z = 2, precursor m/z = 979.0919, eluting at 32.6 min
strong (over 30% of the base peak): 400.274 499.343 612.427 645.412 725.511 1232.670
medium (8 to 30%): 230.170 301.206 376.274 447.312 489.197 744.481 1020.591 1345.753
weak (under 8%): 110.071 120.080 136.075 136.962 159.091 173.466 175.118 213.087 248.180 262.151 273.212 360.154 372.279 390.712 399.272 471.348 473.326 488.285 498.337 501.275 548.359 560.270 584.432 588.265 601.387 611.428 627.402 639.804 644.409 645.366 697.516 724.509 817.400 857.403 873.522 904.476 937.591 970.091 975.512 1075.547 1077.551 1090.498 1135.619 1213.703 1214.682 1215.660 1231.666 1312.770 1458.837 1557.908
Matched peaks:
120.080: F immonium
213.087: internal PD
230.170: whole tag
273.212: a1
301.206: b1
360.154: internal PDF
372.279: a2
376.274: y1
400.274: b2
447.312: y2
471.348: a3
489.197: internal PDFE
499.343: b3
548.359: y3
584.432: a4
588.265: internal PDFEV
612.427: b4
627.402: y4-H2O
645.412: y4
697.516: a5
725.511: b5
744.481: y5
873.522: y6
937.591: b7
970.091: precursor-H2O^2
1020.591: y7
1135.619: y8
1213.703: b9
1232.670: y9
1312.770: b10
1345.753: y10
1458.837: y11
1557.908: y12
Suggested sequence: (+229.16)-AVVIIPDFEVPTAK(+229.16), near certain, 99%
Formula: C87[13C]8H155N17[15N]2O24
Intensity explained: 90%
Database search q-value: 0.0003
Organism: Chaetomium thermophilum
Precursor neutral mass: 1956.169 Da

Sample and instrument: The sample was sourced from Thermochaetoides thermophila. Experimental condition: strain: CGMCC 3.17990; material: mycelium; medium: CCM medium; time: 3 days growth; temperature: 30, 50 and 55 °C mixed in one TMT set; fraction: 11. The protease here was trypsin. How were the spectra acquired? On Q Exactive Plus, using HCD.